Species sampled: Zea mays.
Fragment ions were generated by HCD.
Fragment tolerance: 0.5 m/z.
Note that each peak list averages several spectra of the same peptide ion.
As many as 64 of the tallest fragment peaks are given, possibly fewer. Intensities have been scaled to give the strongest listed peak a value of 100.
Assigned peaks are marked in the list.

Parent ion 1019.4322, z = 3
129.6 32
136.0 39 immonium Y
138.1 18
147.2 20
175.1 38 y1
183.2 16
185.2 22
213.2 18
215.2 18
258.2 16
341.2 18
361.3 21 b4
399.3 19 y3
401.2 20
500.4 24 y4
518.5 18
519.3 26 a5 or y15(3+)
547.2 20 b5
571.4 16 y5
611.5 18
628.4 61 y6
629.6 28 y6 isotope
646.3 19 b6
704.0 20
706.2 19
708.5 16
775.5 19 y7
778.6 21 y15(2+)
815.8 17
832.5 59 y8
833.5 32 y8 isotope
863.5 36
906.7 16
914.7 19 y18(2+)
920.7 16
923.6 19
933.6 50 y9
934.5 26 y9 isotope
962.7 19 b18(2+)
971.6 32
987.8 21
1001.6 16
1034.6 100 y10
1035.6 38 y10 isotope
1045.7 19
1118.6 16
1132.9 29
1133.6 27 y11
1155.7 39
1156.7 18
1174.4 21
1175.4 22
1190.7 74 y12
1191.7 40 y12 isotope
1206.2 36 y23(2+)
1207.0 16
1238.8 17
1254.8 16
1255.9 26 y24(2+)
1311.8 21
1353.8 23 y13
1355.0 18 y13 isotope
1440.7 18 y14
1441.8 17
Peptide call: ASSDWVMSSMM[Oxidation]NGTDSYGVTTGFGATSHR (possible); else ASSDWVM[Oxidation]SSMMNGTDSYGVTTGFGATSHR (unlikely); else ASSDWVMSSM[Oxidation]MNGTDSYGVTTGFGATSHR (unlikely)